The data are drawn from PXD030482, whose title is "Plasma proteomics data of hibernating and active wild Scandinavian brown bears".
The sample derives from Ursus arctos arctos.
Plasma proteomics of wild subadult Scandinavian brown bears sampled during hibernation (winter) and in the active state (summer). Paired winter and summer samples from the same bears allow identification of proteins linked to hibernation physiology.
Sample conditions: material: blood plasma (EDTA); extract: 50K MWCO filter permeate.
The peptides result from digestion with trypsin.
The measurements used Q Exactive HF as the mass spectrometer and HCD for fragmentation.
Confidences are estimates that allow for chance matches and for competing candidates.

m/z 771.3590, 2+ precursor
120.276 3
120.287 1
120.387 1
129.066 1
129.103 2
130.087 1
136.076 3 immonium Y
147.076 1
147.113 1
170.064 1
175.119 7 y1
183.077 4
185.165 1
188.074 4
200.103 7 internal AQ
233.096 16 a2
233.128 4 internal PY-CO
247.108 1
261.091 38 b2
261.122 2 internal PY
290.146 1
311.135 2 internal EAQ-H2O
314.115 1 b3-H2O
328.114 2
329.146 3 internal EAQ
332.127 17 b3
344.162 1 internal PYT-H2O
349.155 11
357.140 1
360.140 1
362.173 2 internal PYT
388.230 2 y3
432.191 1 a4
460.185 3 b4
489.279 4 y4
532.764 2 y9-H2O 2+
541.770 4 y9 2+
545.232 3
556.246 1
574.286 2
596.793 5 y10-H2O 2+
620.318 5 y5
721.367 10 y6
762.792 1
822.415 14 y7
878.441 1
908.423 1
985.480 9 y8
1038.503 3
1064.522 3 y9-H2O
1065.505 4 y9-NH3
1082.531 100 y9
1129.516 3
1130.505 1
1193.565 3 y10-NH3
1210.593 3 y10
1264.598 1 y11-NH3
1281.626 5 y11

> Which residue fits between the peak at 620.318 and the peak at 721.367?
Taking the difference yields 101.049, in agreement with threonine (T), residue mass 101.048.

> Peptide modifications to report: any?
No.

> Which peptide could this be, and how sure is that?
1. MEAQPYTTMTNVR (prob. 99%)

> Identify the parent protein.
Complement C3 (C3, A0A452SFT3, Ursus americanus), residues 461 to 473; number of other genes with the same peptide: 1.